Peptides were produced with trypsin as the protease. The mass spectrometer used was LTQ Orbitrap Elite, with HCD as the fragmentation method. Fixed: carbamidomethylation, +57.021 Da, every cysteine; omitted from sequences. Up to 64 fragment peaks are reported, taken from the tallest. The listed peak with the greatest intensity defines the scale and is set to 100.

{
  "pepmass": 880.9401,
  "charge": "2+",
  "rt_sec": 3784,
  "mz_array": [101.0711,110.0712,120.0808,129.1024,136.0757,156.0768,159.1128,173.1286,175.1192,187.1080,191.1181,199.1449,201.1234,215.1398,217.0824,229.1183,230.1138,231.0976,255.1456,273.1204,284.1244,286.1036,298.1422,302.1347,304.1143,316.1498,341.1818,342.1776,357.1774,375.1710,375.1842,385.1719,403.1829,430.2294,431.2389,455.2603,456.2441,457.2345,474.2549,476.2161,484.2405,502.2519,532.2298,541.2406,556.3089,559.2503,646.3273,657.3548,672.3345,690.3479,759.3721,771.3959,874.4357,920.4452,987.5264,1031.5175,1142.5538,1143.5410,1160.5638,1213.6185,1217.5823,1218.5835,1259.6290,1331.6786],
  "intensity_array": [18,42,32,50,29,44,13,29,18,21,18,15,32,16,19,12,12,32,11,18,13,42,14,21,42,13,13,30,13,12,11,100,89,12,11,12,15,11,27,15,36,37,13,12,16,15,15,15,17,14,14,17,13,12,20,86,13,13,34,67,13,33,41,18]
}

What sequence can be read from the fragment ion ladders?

Since the precursor at m/z 880.9401 has charge 2+, its neutral mass is 1759.866 Da.

From the C-terminus, the y series, with water plus one proton (19.018) as its origin:
y1 156.0768: +137.0590 = H
y2 255.1456: +99.0688 = V
y3 342.1776: +87.0320 = S
y4 455.2603: +113.0827 = L/I
y5 556.3089: +101.0486 = T
y6 657.3548: +101.0459 = T
y7 771.3959: +114.0411 = N
y9 1031.5175: +260.1216 = maybe L/I + M(+15.99), or P + Y; order not shown
y10 1160.5638: +129.0463 = E
y11 1259.6290: +99.0652 = V
MH+ minus the last y ion: 501.24 = a stretch that the mass alone does not identify

The b series is read from the N-terminus and starts from a proton (1.007):
b2 187.1080: +186.1007 = maybe S + V; order not shown
b3 302.1347: +115.0267 = D
b4 403.1829: +101.0482 = T
b5 502.2519: +99.0690 = V

Sequence with mass gaps: <186.1007>DTVVE<260.1216>NTTLSVH. Each L may be isoleucine.

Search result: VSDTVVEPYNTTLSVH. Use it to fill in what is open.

186.1007: VS, 186.100 by calculation
260.1216: PY, 260.116 by calculation
Calculated mass 1759.863 Da; observed 1759.866 Da.

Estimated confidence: 99%
Matched peaks: y1 156.0768; y2 255.1456; y3 342.1776; y4 455.2603; y5 556.3089; y6 657.3548; y7 771.3959; y9 1031.5175; y10 1160.5638; y11 1259.6290; b2 187.1080; b3 302.1347; b4 403.1829; b5 502.2519; y10-H2O 1142.5538; y10-NH3 1143.5410; b3-H2O 284.1244; b4-H2O 385.1719; b5-H2O 484.2405; a2 159.1128; a5 474.2549; internal-TV-CO 173.1286; internal-VV 199.1449; internal-TV 201.1234; internal-TL 215.1398; internal-DT 217.0824; internal-VE 229.1183; internal-SDT-H2O 286.1036; internal-DTV-H2O 298.1422; internal-SDT 304.1143; internal-DTV 316.1498; internal-NTTL 430.2294; internal-PYNT 476.2161; internal-PYNTTL 690.3479; imm. H 110.0712; imm. Y 136.0757